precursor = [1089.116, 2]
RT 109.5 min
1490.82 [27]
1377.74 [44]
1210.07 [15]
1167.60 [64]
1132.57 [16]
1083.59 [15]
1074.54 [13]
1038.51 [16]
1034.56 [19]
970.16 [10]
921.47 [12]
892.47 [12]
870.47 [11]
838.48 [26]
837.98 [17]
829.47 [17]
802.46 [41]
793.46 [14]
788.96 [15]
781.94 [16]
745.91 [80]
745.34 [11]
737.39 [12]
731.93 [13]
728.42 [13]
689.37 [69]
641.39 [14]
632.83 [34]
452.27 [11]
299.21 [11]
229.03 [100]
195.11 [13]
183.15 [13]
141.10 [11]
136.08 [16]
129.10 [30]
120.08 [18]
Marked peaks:
b6: 641.39
b7: 728.42
b10: 1167.60
b11++: 632.83
b12: 1377.74
b12++: 689.37
b13: 1490.82
b13++: 745.91
b14++: 802.46
b15++: 837.98
b13-NH3++: 737.39
b14-H2O++: 793.46
b15-NH3++: 829.47
imm(F): 120.08
imm(Y): 136.08
b15++ iso1: 838.48
Top candidate: KVTQLASYFEPLILAAVGVAS
Assignment confidence: fairly high
PTMs: none
Theoretical neutral mass: 2176.2144 Da
Share of listed intensity explained: 57%
Cleavages seen: 8 of 20
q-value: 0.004
Protein match: Talin-2 (TLN2, Q9Y4G6)
Residues: 1732-1752
Precursor neutral mass: 2176.217 Da
Residues the ladder does not order: K1-A6, Y8-E10, A16-S21

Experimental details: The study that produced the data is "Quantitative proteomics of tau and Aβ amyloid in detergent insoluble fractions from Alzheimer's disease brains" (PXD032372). Sample source (organism): Homo sapiens. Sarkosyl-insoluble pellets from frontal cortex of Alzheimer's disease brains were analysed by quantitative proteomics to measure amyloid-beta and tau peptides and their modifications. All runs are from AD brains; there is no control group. Sample conditions: material: frontal cortex; clinical group: Alzheimer's disease. Proteins were digested with Lys-N. MS/MS on Orbitrap Eclipse, fragmentation by HCD.